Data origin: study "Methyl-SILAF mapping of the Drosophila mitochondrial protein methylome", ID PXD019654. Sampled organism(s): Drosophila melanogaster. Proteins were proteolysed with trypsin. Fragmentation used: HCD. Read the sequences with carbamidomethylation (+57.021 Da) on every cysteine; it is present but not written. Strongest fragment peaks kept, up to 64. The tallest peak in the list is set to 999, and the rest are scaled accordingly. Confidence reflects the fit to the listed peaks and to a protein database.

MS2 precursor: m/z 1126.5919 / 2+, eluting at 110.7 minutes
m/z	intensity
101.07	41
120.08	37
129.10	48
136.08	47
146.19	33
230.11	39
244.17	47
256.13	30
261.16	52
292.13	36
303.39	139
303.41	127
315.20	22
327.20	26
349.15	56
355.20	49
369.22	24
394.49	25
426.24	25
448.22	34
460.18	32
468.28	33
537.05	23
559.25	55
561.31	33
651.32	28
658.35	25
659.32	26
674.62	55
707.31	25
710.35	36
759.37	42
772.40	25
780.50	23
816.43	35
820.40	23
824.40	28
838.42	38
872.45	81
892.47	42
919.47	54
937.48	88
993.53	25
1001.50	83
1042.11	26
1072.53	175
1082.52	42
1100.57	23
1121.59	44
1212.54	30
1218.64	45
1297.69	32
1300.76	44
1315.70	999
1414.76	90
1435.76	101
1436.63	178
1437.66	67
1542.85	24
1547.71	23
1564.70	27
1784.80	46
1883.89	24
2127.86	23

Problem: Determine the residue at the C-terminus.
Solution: It is lysine (K).

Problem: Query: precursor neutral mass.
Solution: In daltons, 2251.169, from (m/z − 1.00728) × 2.

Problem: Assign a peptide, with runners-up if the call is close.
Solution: LFTQGYQVPPGATYTAIEAPK
Confidence in the match: 0.99
Other candidates: none found

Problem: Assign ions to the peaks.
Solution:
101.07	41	imm. Q
120.08	37	imm. F
129.10	48	y_1-H2O
136.08	47	imm. Y
146.19	33	?
230.11	39	internal TQ
244.17	47	y_2
256.13	30	?
261.16	52	b_2
292.13	36	internal YQ
303.39	139	?
303.41	127	?
315.20	22	y_3
327.20	26	?
349.15	56	internal QGY
355.20	49	?
369.22	24	?
394.49	25	?
426.24	25	y_4-H2O
448.22	34	internal GYQV
460.18	32	?
468.28	33	?
537.05	23	?
559.25	55	?
561.31	33	?
651.32	28	?
658.35	25	y_13²⁺
659.32	26	?
674.62	55	?
707.31	25	?
710.35	36	b_6
759.37	42	?
772.40	25	?
780.50	23	?
816.43	35	?
820.40	23	b_7-H2O
824.40	28	?
838.42	38	b_7
872.45	81	?
892.47	42	?
919.47	54	b_8-H2O
937.48	88	b_8
993.53	25	y_9
1001.50	83	?
1042.11	26	?
1072.53	175	?
1082.52	42	?
1100.57	23	?
1121.59	44	y_11
1212.54	30	?
1218.64	45	y_12
1297.69	32	y_13-H2O
1300.76	44	?
1315.70	999	y_13
1414.76	90	y_14
1435.76	101	?
1436.63	178	?
1437.66	67	?
1542.85	24	?
1547.71	23	?
1564.70	27	?
1784.80	46	?
1883.89	24	?
2127.86	23	?